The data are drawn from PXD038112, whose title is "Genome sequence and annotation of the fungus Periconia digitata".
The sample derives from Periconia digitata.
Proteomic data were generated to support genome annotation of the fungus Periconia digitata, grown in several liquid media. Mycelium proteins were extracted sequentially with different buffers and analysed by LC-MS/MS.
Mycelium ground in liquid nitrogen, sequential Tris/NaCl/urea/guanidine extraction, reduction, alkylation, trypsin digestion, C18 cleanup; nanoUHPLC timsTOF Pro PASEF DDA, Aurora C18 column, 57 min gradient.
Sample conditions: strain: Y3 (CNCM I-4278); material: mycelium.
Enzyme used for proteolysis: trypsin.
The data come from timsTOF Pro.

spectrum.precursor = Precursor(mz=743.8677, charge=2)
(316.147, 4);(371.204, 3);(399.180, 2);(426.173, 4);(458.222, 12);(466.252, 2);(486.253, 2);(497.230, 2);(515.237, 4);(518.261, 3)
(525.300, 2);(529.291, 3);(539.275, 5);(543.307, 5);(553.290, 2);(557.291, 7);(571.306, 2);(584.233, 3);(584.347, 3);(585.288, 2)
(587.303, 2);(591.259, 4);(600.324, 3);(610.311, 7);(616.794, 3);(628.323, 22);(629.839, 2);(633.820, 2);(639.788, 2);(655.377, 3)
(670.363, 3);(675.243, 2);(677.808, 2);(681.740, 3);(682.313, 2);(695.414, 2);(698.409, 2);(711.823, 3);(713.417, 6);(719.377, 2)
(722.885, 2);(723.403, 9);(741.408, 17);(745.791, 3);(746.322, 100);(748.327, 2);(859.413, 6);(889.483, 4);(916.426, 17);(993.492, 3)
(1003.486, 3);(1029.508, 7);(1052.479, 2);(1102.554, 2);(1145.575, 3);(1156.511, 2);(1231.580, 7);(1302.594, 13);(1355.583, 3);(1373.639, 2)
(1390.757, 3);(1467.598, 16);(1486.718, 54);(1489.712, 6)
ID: IAASDLGIPMFNTH (prob. 0.99)
Elemental formula: C66H103N17O20S | Monoisotopic mass: 1485.7286 Da | Precursor mass error: -5.2 ppm | Organism: Periconia digitata | Observed mass: 1485.721 Da | Peptide ends: one end was not made by the enzyme | Order not shown by the fragments: S4-D5, P9-H14
Fragment assignments: y(6) (746.322), prec (1486.718), b(7) (628.323), y(8) (916.426), b(8) (741.408), y(12) (1302.594), b(5) (458.222), b(8)-H2O (723.403), y(9) (1029.508), b(7)-H2O (610.311), y(11) (1231.580), a(8) (713.417), y(7) (859.413), a(6) (543.307), SDL internal (316.147), y(13) (1373.639), b(6) (571.306), b(6)-H2O (553.290)